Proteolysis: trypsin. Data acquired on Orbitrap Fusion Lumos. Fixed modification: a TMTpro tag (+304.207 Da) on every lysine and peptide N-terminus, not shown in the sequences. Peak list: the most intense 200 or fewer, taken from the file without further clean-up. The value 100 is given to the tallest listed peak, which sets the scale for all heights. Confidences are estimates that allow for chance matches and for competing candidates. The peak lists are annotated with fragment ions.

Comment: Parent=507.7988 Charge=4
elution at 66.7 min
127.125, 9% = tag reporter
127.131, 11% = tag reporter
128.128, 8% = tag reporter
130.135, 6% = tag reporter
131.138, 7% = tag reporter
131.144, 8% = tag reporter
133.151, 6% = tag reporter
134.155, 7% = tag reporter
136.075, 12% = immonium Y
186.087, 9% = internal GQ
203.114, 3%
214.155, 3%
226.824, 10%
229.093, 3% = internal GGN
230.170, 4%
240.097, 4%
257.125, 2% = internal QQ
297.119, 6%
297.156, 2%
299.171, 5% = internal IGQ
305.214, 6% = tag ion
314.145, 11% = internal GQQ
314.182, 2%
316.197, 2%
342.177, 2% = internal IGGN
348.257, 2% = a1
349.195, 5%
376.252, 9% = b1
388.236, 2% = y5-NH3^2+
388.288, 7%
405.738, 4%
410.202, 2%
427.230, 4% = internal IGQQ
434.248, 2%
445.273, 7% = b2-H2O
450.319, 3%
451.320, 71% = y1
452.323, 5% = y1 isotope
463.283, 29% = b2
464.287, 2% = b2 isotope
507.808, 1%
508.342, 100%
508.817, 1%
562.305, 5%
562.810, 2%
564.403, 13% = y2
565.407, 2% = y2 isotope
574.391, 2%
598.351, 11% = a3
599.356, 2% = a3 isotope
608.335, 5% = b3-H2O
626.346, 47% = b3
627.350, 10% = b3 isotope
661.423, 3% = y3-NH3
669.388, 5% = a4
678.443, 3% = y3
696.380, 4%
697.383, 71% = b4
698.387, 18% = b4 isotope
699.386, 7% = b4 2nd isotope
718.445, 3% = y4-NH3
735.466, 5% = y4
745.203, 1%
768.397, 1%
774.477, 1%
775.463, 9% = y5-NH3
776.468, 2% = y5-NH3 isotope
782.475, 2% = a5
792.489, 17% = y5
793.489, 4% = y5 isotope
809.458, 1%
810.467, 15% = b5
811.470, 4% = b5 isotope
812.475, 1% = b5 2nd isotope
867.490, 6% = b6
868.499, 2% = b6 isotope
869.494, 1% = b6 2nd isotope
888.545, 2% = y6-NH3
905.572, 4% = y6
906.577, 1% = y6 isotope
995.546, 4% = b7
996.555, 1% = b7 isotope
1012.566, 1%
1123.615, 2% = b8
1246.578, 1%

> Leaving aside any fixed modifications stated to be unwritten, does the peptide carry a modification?
No reportable modification.

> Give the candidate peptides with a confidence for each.
#1 ASYAIGQQIGGNLK | 99%

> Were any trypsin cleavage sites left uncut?
None were missed.

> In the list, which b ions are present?
b1, b2, b3, b4, b5, b6, b7 and b8.

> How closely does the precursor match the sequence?
The error is 0.0 ppm relative to the theoretical m/z of 507.7988.